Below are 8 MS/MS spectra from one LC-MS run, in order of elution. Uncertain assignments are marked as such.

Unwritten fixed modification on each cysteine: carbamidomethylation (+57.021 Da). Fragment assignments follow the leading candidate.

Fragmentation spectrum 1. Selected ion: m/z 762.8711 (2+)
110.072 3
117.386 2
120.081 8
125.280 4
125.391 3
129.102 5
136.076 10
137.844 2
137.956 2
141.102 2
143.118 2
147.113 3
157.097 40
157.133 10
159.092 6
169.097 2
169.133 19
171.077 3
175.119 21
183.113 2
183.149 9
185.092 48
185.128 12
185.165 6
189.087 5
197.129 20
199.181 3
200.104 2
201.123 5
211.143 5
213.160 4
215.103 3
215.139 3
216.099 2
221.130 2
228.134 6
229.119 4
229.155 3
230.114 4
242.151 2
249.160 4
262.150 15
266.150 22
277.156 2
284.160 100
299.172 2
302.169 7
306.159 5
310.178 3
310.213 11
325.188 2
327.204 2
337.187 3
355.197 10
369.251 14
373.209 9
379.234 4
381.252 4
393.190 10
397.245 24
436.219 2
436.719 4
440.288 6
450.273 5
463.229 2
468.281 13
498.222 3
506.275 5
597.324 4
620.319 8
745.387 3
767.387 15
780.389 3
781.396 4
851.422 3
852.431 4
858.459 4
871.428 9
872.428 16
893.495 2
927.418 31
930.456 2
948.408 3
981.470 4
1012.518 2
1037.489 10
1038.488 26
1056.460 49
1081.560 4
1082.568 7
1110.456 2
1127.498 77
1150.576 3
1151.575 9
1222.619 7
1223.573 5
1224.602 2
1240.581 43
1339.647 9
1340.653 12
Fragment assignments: {"120.08": "Imm-F", "157.10": "a2", "157.13": "int. LA-CO", "169.13": "int. PV-CO", "175.12": "y1", "185.09": "b2", "185.13": "int. LA", "185.17": "int. VL-CO", "197.13": "int. PV", "213.16": "int. VL", "228.13": "int. NL", "262.15": "y2", "266.15": "b3-H2O", "284.16": "b3", "310.21": "int. PVL", "369.25": "a4", "379.23": "b4-H2O", "381.25": "int. PVLA", "393.19": "y3", "397.25": "b4", "440.29": "a5", "450.27": "b5-H2O", "468.28": "b5", "506.28": "y4", "597.32": "b6", "620.32": "y5", "767.39": "y6", "927.42": "y7", "1056.46": "y8", "1127.50": "y9", "1240.58": "y10", "1339.65": "y11", "1340.65": "y11 isotope"}
Proposed peptide: SPVLAECFNLMSR picked at isotope +1
Certainty: 99%
Alternative assignments: n/a
Calculated monoisotopic mass: 1522.7272 Da
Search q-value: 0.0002

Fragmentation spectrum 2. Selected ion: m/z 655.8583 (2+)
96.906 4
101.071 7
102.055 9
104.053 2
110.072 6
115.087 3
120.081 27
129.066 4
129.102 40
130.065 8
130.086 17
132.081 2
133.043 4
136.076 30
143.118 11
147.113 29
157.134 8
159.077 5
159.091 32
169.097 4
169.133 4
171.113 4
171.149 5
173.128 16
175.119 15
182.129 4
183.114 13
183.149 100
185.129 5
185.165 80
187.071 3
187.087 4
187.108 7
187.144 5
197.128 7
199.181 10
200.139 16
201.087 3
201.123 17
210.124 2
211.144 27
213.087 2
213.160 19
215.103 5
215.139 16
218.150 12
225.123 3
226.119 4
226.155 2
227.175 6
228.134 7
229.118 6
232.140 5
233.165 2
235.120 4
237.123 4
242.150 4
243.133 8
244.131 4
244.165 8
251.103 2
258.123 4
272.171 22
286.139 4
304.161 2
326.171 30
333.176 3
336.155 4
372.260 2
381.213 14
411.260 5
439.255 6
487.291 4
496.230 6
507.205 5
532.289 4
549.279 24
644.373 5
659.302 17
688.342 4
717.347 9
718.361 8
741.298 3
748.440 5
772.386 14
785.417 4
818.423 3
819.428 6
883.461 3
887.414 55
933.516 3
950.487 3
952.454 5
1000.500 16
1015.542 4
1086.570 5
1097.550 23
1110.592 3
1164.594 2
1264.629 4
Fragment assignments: {"129.10": "y1-H2O", "130.09": "y1-NH3", "136.08": "Imm-Y", "147.11": "y1", "185.17": "a2", "200.14": "y2-H2O", "201.12": "y2-NH3", "213.16": "b2", "218.15": "y2", "326.17": "int. PID", "381.21": "y3", "439.26": "int. IPID", "507.21": "int. DIYD", "549.28": "y9 2+", "659.30": "y5", "717.35": "int. PIDIYD", "772.39": "y6", "887.41": "y7", "1000.50": "y8", "1097.55": "y9"}
Proposed peptide: VIPIDIYDYAK picked at isotope +1
Certainty: 99%
Alternative assignments: n/a
Calculated monoisotopic mass: 1308.6966 Da
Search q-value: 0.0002

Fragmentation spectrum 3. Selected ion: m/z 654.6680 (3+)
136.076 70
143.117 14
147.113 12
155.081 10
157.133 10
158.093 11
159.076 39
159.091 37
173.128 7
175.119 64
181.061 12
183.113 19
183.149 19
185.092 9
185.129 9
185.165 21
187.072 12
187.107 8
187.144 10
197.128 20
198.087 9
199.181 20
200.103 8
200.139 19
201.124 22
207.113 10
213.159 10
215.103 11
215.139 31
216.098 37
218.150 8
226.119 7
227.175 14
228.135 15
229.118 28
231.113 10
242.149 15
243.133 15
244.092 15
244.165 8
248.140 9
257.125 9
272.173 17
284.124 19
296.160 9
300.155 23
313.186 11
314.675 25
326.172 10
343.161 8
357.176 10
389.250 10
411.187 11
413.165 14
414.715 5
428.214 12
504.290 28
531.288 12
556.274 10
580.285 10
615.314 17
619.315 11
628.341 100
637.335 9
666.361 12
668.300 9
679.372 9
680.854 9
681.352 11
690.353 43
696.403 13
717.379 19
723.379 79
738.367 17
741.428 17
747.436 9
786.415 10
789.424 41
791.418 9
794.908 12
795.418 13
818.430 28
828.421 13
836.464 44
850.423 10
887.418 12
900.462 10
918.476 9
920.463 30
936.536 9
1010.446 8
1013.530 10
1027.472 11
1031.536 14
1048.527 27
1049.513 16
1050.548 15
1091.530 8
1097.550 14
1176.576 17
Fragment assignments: no ion series assigned
Proposed peptide: no peptide assigned

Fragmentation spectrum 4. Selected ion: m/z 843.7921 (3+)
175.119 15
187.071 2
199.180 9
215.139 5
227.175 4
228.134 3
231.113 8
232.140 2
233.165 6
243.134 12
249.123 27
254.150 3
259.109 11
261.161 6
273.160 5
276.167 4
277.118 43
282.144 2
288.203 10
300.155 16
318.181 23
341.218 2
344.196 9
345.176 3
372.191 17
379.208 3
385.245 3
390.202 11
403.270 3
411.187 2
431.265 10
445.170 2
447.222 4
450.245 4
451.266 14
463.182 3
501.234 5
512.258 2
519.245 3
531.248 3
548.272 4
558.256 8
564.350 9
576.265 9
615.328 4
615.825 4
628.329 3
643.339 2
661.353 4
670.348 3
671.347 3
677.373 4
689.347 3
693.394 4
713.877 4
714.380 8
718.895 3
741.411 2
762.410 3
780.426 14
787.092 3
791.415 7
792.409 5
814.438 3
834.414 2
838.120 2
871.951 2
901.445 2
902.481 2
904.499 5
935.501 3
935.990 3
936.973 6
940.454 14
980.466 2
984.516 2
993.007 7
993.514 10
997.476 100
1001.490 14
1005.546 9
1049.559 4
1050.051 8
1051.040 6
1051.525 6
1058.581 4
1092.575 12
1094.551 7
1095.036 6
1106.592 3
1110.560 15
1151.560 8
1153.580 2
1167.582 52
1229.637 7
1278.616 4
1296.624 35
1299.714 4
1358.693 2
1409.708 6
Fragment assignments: {"175.12": "y1", "232.14": "y2", "318.18": "b3", "379.21": "y3", "403.27": "a4", "431.27": "b4", "450.25": "y4", "615.33": "y11 2+", "615.83": "y11 2+ isotope", "670.35": "y12-H2O 2+", "677.37": "y6", "718.90": "b13 2+", "762.41": "b14 2+", "791.42": "y7", "904.50": "y8", "935.50": "y17 2+", "993.01": "y18 2+", "993.51": "y18 2+ isotope", "1005.55": "y9", "1049.56": "y19 2+", "1058.58": "b10", "1092.58": "y10", "1229.64": "y11", "1299.71": "b12"}
Proposed peptide: GLFLIDKDGVIQHSTINNLAFGR picked at isotope +1
Certainty: 95%
Alternative assignments: n/a
Calculated monoisotopic mass: 2527.3547 Da
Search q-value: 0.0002

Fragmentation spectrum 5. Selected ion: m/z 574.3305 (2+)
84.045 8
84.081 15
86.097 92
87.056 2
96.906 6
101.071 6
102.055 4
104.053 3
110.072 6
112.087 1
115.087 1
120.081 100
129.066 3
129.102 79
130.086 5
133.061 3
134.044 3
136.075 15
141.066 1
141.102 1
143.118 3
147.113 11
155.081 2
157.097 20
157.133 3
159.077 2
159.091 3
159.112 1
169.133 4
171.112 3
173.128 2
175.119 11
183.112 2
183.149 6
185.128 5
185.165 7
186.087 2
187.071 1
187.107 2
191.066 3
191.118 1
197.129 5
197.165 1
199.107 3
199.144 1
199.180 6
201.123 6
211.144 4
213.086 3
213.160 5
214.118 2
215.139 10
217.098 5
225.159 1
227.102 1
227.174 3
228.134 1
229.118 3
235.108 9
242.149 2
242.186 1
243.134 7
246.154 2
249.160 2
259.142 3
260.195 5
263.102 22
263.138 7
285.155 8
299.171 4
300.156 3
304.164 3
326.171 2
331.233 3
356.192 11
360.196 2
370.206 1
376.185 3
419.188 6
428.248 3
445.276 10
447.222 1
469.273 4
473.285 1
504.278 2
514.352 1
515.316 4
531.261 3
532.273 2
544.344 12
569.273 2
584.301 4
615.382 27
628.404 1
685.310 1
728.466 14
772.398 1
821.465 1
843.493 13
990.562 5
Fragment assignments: {"84.08": "Imm-K-NH3", "86.10": "Imm-L/I", "87.06": "Imm-N", "120.08": "Imm-F", "129.10": "a2", "130.09": "y1-NH3", "143.12": "int. AV-CO", "147.11": "y1", "157.10": "b2", "157.13": "int. IA-CO", "171.11": "int. AV", "185.13": "int. IA", "186.09": "int. NA", "201.12": "int. DI-CO", "214.12": "int. VN", "229.12": "int. DI", "235.11": "int. FD-CO", "242.19": "y2-H2O", "260.20": "y2", "263.10": "int. FD", "285.16": "int. AVN", "299.17": "int. NAI", "300.16": "int. DIA", "304.16": "b3", "331.23": "y3", "356.19": "int. AVNA", "376.19": "int. FDI", "419.19": "b4", "428.25": "y4-NH3", "445.28": "y4", "447.22": "int. FDIA", "504.28": "a5", "532.27": "b5", "544.34": "y5", "615.38": "y6", "728.47": "y7", "843.49": "y8", "990.56": "y9"}
Proposed peptide: GVFDIAVNAIK picked at isotope +1
Certainty: 99%
Alternative assignments: n/a
Calculated monoisotopic mass: 1145.6445 Da
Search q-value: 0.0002

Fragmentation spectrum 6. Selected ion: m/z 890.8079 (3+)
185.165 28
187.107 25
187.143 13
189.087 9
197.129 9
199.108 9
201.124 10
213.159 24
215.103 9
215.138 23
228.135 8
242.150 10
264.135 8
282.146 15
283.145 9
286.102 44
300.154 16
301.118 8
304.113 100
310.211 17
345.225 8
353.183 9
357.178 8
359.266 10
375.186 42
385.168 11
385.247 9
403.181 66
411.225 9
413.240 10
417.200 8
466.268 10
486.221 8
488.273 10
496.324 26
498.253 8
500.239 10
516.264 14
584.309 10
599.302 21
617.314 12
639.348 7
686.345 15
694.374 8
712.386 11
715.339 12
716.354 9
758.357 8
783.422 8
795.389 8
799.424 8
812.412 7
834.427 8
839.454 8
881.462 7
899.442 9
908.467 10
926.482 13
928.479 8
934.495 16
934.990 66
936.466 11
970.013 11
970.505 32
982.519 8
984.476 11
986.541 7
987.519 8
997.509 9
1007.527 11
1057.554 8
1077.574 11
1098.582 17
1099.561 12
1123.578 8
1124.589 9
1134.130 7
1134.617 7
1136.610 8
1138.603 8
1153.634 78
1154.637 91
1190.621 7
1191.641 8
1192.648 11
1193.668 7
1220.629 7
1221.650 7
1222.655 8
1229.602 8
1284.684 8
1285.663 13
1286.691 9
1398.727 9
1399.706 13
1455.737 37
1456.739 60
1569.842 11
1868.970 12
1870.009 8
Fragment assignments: {"185.17": "int. VI-CO", "187.11": "int. DV-CO", "187.14": "int. IT-CO", "189.09": "b2", "197.13": "int. IT-H2O", "199.11": "int. PT", "213.16": "int. VI", "215.10": "int. DV", "215.14": "int. IT", "282.15": "int. PTT-H2O", "286.10": "b3-H2O", "300.15": "int. PTT", "304.11": "b3", "359.27": "y3", "375.19": "a4", "385.17": "b4-H2O", "403.18": "b4", "413.24": "int. PTTI", "488.27": "a5", "496.32": "y4", "498.25": "b5-H2O", "516.26": "b5", "584.31": "int. PTTIGN", "599.30": "b6-H2O", "617.31": "b6", "712.39": "b7-H2O", "783.42": "b8-H2O", "926.48": "y17-NH3 2+", "934.99": "y17 2+", "970.51": "y18 2+", "986.54": "y8", "1057.55": "y9", "1077.57": "y20 2+", "1134.13": "y21 2+", "1136.61": "y10-H2O", "1154.64": "y10", "1285.66": "y11", "1399.71": "y12", "1456.74": "y13", "1868.97": "y17"}
Proposed peptide: STDVITLAPTTIGNMPAQ(deam)DFVHLVK picked at isotope +1
Certainty: 75%
Alternative assignments: STDVITLAPTTIGN(deam)MPAQDFVHLVK picked at isotope +1, probability 10%

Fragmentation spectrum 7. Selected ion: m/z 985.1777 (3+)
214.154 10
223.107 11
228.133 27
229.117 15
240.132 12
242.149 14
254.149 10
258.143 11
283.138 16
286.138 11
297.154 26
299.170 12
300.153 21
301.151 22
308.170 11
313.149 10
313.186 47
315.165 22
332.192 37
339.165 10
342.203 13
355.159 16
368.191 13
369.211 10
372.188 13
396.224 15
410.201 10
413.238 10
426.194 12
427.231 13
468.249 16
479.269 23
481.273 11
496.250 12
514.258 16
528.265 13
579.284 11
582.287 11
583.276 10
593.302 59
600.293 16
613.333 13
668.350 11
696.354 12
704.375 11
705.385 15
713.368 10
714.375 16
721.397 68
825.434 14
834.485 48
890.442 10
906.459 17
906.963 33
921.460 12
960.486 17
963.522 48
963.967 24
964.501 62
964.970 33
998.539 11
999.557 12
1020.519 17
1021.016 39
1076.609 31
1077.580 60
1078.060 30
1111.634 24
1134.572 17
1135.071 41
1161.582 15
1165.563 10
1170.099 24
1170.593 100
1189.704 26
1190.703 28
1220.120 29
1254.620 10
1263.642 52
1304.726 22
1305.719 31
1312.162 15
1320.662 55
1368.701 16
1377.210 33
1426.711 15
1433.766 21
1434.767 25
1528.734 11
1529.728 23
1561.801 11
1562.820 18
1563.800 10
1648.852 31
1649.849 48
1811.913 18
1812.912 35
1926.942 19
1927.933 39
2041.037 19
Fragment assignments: {"240.13": "y4 2+", "258.14": "y2-NH3", "283.14": "int. NSV-H2O", "286.14": "int. VAD", "297.15": "y5 2+", "300.15": "int. ADL", "301.15": "int. NSV", "313.19": "b3", "315.17": "y3-NH3", "332.19": "y3", "342.20": "int. DLL", "372.19": "int. NSVA", "410.20": "b4-NH3", "413.24": "int. ADLL", "427.23": "b4", "479.27": "y4", "496.25": "b5-H2O", "514.26": "b5", "593.30": "y5", "613.33": "b6", "704.38": "y6-NH3", "705.39": "y6-NH3 isotope", "721.40": "y6", "834.49": "y7", "906.46": "y15 2+", "906.96": "y15 2+ isotope", "963.52": "y8", "963.97": "y16 2+", "1020.52": "y17 2+", "1021.02": "y17 2+ isotope", "1076.61": "y9", "1134.57": "y19 2+", "1135.07": "y19 2+ isotope", "1161.58": "y20-NH3 2+", "1170.10": "y20 2+", "1170.59": "y20 2+ isotope", "1189.70": "y10", "1190.70": "y10 isotope", "1254.62": "y22-NH3 2+", "1304.73": "y11", "1305.72": "y11 isotope", "1433.77": "y12", "1434.77": "y12 isotope", "1561.80": "y13", "1648.85": "y14", "1649.85": "y14 isotope", "1811.91": "y15", "1812.91": "y15 isotope", "1926.94": "y16", "1927.93": "y16 isotope"}
Proposed peptide: AQINSVADLLDYSQEDLLEIKNFGQK picked at isotope +2
Certainty: 55%
Alternative assignments: AQINSVADLLDYSQ(deam)EDLLEIKNFGQK picked at isotope +1, probability 40%

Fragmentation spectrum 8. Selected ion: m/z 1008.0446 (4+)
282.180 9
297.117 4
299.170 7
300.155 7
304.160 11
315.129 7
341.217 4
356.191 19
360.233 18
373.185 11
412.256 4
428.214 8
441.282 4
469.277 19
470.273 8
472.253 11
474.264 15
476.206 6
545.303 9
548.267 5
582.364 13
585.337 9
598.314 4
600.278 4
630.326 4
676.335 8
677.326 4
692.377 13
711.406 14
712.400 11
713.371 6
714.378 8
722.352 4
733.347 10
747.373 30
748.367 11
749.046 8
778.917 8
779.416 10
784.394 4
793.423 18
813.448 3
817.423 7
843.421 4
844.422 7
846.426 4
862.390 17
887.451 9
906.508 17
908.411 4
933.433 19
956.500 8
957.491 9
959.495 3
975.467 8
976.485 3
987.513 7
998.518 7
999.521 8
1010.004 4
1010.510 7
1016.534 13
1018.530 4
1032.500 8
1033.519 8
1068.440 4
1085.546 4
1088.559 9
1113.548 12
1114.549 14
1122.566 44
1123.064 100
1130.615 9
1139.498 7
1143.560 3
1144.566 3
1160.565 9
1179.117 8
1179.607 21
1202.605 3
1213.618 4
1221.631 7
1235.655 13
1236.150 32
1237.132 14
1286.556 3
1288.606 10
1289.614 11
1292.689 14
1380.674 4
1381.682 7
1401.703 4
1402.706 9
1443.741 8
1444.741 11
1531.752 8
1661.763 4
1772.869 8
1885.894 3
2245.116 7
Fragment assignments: {"297.12": "int. EGQ-H2O", "299.17": "int. GQI", "300.16": "int. LEG", "315.13": "int. EGQ", "341.22": "int. NLL", "356.19": "b3", "360.23": "y3", "373.19": "int. PQF", "412.26": "int. GQIL", "428.21": "int. LEGQ", "441.28": "a4", "469.28": "b4", "472.25": "int. PQFV", "582.36": "b5", "585.34": "int. PQFVL", "676.34": "y6", "711.41": "b6", "714.38": "int. PQFVLE", "747.37": "y7", "862.39": "y8", "933.43": "y9", "998.52": "b9-H2O", "999.52": "b9-NH3", "1010.00": "y18 2+", "1010.51": "y18 2+ isotope", "1016.53": "b9", "1032.50": "y10", "1113.55": "y20-H2O 2+", "1122.57": "y20 2+", "1123.06": "y20 2+ isotope", "1160.57": "y11", "1179.12": "y21 2+", "1235.66": "y22 2+", "1236.15": "y22 2+ isotope", "1288.61": "y12", "1289.61": "y12 isotope", "1401.70": "y13", "1402.71": "y13 isotope", "1443.74": "b13", "1444.74": "b13 isotope", "1772.87": "y16"}
Proposed peptide: IQNLLETGFLEGQILIPQFVLEELQQVADASNDGKR picked at isotope +3
Certainty: 75%
Alternative assignments: IQNLLETGFLEGQILIPQ(deam)FVLEELQQVADASNDGKR picked at isotope +2, probability 10%

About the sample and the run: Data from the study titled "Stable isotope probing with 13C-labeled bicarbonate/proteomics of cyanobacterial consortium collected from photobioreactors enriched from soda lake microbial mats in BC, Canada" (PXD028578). Stable isotope probing with 13C-bicarbonate combined with metaproteomics was used to follow carbon transfer from the cyanobacterium Candidatus Phormidium alkaliphilum to heterotrophic members of an alkaliphilic soda-lake consortium. Cultures from a stirred photobioreactor received 2% 13C bicarbonate under a 16:8 h light:dark cycle. Samples were taken initially and at the end of each day and night over two days. The peptides result from digestion with trypsin. Peptides were fragmented with HCD and the spectra were recorded on Q Exactive.